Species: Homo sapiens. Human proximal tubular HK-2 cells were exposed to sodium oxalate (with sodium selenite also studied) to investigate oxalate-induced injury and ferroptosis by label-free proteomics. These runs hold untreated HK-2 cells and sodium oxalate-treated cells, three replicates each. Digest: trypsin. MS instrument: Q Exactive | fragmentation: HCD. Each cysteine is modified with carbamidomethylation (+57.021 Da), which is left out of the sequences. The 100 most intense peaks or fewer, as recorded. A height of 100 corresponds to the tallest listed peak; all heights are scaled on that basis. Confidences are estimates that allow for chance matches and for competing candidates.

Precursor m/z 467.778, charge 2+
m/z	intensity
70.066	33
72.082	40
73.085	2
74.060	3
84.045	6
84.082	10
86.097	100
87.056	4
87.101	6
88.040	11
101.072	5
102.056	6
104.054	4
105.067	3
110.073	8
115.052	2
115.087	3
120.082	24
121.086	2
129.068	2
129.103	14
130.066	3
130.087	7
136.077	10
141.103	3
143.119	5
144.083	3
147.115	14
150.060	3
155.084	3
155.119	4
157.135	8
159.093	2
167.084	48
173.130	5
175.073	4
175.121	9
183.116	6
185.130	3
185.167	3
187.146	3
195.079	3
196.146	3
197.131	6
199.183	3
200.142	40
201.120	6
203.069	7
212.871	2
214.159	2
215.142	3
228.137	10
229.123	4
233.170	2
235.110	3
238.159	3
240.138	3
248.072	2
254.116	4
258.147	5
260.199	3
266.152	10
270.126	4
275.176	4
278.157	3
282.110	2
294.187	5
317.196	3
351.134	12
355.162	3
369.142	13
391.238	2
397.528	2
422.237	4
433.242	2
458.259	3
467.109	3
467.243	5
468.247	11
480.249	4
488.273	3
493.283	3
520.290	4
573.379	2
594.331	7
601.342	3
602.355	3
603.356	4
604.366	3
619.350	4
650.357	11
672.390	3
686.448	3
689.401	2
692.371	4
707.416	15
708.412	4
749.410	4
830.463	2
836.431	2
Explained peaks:
147.12  y1 +K
275.18  y2 +Q
493.28  y4 +AF
594.33  y5 +T
707.42  y6 +L
228.14  b2 +NI
129.10  y1-H2O
130.09  y1-NH3
258.15  y2-NH3
689.40  y6-H2O
87.06  a1
200.14  a2
74.06  Imm-T
84.05  Imm-Q-NH3
84.08  Imm-K-NH3
86.10  Imm-L/I
101.07  Imm-Q
120.08  Imm-F
87.10  Imm-L/I M+1
121.09  Imm-F M+1
Best candidate: NILTAFQK
P(correct): 90%
Modified residues: none; Bonds covered: 5 of 7; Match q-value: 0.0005; Organism: Homo sapiens